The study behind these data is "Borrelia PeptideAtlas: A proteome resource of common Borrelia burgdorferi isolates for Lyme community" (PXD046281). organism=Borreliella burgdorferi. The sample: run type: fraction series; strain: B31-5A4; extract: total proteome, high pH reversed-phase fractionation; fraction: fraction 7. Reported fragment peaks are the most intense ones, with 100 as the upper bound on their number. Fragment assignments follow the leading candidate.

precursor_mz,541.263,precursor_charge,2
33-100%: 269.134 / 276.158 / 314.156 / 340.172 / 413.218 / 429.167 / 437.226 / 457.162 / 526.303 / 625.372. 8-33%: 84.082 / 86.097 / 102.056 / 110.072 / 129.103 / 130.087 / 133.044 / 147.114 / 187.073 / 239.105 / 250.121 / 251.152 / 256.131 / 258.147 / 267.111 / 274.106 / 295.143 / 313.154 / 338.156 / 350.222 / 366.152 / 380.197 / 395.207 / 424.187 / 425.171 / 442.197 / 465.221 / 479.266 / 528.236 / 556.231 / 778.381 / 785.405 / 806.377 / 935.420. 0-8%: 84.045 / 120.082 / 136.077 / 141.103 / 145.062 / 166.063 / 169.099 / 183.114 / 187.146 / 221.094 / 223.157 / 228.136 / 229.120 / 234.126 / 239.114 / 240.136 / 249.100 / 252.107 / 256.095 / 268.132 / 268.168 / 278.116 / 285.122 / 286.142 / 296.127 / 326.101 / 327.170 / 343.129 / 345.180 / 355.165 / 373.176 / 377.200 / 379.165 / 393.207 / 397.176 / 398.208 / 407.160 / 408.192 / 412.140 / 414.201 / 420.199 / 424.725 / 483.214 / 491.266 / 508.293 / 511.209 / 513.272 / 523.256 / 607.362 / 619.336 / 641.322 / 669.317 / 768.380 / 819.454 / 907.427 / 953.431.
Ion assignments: none made
Sequence: no confident match
Measured neutral mass: 1080.511 Da